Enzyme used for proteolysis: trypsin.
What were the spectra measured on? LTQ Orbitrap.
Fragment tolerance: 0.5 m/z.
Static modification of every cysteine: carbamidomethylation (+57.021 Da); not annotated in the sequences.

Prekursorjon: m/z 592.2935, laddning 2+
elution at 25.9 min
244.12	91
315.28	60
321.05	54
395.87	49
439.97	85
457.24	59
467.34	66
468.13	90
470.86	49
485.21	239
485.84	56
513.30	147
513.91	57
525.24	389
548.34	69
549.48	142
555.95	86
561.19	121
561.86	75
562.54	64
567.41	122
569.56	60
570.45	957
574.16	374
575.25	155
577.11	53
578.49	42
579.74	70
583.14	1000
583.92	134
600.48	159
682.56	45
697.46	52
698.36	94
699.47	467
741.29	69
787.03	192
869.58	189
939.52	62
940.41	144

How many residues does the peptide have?
Residues: 11.

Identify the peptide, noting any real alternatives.
NEAGIVSCTAR(+6), secure, 99%

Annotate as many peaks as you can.
583.14 [precursor-H2O++], 699.47 [y(6)+], 485.21 [b(5)+], 869.58 [y(8)+], 600.48 [y(5)+], 513.30 [y(4)+], 940.41 [y(9)+], 567.41 [b(6)-NH3+], 244.12 [b(2)+], 468.13 [b(5)-NH3+], 467.34 [b(5)-H2O+], 315.28 [b(3)+], 457.24 [a(5)+], 470.86 [y(9)++]